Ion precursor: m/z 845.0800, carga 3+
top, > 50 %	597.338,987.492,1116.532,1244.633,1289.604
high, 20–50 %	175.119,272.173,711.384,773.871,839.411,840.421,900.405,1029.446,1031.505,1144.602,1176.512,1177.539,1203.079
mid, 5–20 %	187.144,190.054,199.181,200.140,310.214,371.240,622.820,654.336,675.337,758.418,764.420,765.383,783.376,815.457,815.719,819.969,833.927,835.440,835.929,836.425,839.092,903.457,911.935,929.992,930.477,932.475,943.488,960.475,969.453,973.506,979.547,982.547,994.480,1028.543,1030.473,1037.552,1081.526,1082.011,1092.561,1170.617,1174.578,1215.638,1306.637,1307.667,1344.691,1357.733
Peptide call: KGGEADNLDEFLKEFENPEVPR (confident, 99%)
Modifications: none
Molecular formula: C111H169N29O39
Monoisotopic mass: 2532.2132 Da
Mass error: +1.9 ppm
Matched intensity: 57%
Backbone bonds with an ion: 15 of 21
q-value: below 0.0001
Source protein: Double-strand-break repair protein rad21 homolog (RAD21, O60216)
Location: 406-427
Organism: Homo sapiens
Fragment annotation: y9 at 1116.532, y8 at 987.492, b12 at 1289.604, y5 at 597.338, y10 at 1244.633, b11 at 1176.512, y6 at 711.384, b10 at 1029.446, y7 at 840.421, y2 at 272.173, y1 at 175.119, b9 at 900.405, y21++ at 1203.079, p-NH3+++ at 839.411, b14++ at 773.871, y10++ at 622.820, y11 at 1357.733, y3 at 371.240, b19++ at 1082.011, y20+++ at 783.376, b16++ at 911.935, y20++ at 1174.578, y18++ at 1081.526

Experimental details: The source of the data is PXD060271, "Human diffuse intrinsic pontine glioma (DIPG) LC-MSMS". The sample was sourced from Homo sapiens. Sample conditions: material: cells; extract: anti-Flag immunoprecipitation. Peptides were generated by digestion with trypsin. Instrument = Q Exactive HF; fragmentation = HCD.